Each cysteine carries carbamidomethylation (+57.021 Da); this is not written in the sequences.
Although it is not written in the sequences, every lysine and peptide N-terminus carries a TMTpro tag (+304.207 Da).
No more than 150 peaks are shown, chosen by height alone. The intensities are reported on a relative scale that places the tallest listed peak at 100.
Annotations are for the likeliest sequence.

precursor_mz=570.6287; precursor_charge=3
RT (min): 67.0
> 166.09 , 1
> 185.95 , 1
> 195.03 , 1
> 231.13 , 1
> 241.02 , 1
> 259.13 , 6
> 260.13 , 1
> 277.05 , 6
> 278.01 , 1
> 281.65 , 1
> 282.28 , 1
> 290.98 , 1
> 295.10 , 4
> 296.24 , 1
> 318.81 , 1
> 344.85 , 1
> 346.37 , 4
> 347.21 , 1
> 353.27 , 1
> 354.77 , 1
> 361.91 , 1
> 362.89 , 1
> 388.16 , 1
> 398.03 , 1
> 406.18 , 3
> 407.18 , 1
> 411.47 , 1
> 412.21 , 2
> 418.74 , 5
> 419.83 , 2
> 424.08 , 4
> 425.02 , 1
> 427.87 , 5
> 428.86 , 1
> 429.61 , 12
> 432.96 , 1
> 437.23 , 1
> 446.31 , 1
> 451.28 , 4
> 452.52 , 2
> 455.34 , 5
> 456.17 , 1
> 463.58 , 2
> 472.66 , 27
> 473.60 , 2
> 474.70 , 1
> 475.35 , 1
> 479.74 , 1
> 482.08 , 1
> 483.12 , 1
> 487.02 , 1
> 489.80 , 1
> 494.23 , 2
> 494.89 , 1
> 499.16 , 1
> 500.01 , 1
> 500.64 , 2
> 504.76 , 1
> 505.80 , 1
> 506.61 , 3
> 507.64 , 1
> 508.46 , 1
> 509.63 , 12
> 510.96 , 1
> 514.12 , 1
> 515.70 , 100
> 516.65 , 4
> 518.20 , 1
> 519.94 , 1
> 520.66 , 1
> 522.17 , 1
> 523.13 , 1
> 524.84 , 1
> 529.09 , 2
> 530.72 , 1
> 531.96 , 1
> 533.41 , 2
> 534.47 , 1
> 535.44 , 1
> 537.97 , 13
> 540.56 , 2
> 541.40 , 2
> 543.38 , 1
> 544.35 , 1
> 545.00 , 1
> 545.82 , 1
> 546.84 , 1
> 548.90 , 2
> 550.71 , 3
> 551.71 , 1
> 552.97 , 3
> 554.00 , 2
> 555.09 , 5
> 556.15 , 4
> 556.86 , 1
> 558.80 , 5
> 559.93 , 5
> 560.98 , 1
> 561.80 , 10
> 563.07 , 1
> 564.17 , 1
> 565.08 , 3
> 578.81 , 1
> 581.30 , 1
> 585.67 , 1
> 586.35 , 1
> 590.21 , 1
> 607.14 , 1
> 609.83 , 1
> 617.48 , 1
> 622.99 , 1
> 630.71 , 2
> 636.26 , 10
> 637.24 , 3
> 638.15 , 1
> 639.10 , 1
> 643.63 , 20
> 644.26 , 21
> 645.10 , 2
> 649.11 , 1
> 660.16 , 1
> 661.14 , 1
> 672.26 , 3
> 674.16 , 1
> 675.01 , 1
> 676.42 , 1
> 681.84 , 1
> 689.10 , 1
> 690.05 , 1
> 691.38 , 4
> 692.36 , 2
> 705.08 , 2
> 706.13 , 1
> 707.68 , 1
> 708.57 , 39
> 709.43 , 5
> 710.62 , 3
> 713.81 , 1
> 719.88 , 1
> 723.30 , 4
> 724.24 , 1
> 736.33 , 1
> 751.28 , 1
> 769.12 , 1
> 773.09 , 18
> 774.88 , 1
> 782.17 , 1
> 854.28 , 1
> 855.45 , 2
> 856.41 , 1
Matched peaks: y2 +EF (295.10), y3 +E (424.08), y5^2+ +MK (494.23), y6^2+ +S (537.97), b3 +EMA (636.26), b4 +S (723.30), b5^2+ +M (427.87), b6^2+ +K (644.26), b7^2+ +E (708.57), b8^2+ +E (773.09), y2-18 (277.05), y3 iso1 (425.02), b3 iso1 (637.24), b4 iso1 (724.24)
Proposed peptides:
1. EMASMKEEF (99%)
Precursor mass error: -1.1 ppm; Intensity explained: 26%; Backbone bonds with an ion: 6 of 8; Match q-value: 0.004; Protein: Myosin-7 (MYH7, P12883); Protein's organism: Homo sapiens; Observed mass: 1708.864 Da; Specificity: one end was not made by the enzyme; Stretches of unproven order: E1-A3

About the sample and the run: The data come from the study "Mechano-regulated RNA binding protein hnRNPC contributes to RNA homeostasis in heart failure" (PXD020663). Sample origin: Homo sapiens. Digestion protease: trypsin. Tandem mass spectra were obtained on Orbitrap Fusion Lumos by means of CID fragmentation. Fragments were measured at unit resolution, so match them within 0.5 m/z.